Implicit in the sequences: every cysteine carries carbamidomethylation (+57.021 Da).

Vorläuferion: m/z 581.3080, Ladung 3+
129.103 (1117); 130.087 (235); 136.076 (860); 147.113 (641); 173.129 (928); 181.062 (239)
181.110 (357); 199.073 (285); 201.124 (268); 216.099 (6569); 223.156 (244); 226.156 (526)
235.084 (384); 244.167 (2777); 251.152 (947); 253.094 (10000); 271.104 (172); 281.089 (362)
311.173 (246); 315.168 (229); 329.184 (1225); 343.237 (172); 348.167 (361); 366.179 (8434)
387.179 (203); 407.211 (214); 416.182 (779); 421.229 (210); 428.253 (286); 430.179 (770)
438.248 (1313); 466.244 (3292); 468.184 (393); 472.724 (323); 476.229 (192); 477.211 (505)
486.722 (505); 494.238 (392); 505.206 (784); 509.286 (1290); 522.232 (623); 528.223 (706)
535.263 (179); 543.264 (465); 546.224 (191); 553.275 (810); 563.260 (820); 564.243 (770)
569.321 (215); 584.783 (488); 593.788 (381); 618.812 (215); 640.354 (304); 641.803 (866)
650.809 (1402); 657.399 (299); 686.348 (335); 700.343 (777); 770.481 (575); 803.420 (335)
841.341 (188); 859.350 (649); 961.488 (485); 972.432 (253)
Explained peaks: [(147.113, "y1"), (244.167, "y2"), (343.237, "y3"), (657.399, "y6"), (770.481, "y7"), (859.350, "b8"), (430.179, "b8 2+"), (972.432, "b9"), (486.722, "b9 2+"), (543.264, "b10 2+"), (593.788, "b11 2+"), (650.809, "b12 2+"), (700.343, "b13 2+"), (129.103, "y1-H2O"), (130.087, "y1-NH3"), (226.156, "y2-H2O"), (841.341, "b8-H2O"), (584.783, "b11-H2O 2+"), (641.803, "b12-H2O 2+"), (311.173, "LTN-H2O internal"), (315.168, "TNV internal"), (329.184, "LTN internal"), (428.253, "LTNV internal"), (136.076, "immonium Y")]
Assignment: YGGHGYSHILTNVVPK
Match confidence: 99%
PTMs: none
Chemical formula: C80H120N22O22
Monoisotopic mass: 1740.8948 Da
Precursor error: +4.3 ppm
Matched intensity: 26%
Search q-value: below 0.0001
Species: Homo sapiens

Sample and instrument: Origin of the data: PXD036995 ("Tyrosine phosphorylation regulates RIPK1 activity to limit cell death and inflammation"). The sample analysed here came from Homo sapiens. The sample: strain: HEK293T; material: cells; genotype: overexpression of Flag-tagged human RIPK1; treatment: anti-Flag pull-down of Flag-RIPK1; extract: anti-Flag immunoprecipitate, in-gel tryptic digest. Proteins were subjected to digestion with trypsin. Peptides were fragmented with HCD and the spectra were recorded on Orbitrap Fusion.